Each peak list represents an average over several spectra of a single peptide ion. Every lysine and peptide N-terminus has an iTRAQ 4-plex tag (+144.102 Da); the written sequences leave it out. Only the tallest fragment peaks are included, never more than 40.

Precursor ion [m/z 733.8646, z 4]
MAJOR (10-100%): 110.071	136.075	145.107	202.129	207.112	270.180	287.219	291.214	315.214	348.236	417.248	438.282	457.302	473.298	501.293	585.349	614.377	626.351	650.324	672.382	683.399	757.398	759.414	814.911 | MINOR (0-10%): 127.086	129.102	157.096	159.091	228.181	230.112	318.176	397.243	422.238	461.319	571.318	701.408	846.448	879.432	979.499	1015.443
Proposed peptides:
1. GLWLSYDKFDDETNNSSSFFK, very high, 99%
Modifications: only the fixed ones
Formula: C126[13C]9H194N29[15N]3O41
Explained intensity: 75%
Source protein: Protein SEY1 homolog (SEY1, Q8ILT5)
Residues whose order the peaks leave open: Y6-D7, F9-D10, T13-N15
Assigned peaks: y1 291.21, y2 438.28, y3 585.35, y4 672.38, y5 759.41, y6 846.45, b1 202.13, b2 315.21, b3 501.29, b4 614.38, b5 701.41, b7 979.50, b8++ 626.35, b10++ 757.40, b11++ 814.91, b12++ 879.43, b5-H2O 683.40, a2 287.22, a3 473.30, int DKFD 650.32, Y immonium 136.08, W immonium 159.09, intact tag 145.11

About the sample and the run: Sample origin: Plasmodium falciparum. The spectra were recorded with HCD fragmentation.